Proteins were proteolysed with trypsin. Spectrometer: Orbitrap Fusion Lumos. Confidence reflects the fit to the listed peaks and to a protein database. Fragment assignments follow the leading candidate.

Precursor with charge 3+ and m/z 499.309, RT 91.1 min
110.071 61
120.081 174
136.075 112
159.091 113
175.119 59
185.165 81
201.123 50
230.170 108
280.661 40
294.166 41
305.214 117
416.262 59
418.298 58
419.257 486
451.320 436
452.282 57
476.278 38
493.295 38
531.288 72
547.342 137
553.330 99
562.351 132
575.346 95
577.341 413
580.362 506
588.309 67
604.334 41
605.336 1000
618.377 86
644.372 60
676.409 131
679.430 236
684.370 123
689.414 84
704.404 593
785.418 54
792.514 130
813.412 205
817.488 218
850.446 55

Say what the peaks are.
{"451.320": "y1 +K[TMTpro]", "580.362": "y2 +E", "679.430": "y3 +V", "792.514": "y4 +L", "419.257": "b1 +[TMTpro]-N", "605.336": "b2 +W", "704.404": "b3 +V", "817.488": "b4 +L", "562.351": "y2-H2O", "588.309": "b2-NH3", "577.341": "a2", "676.409": "a3", "159.091": "imm. W", "305.214": "whole tag"}

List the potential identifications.
1) [TMTpro]-NWVLVEK[TMTpro] [99%]

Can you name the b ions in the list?
b1, b2, b3 and b4.

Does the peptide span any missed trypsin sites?
No, none.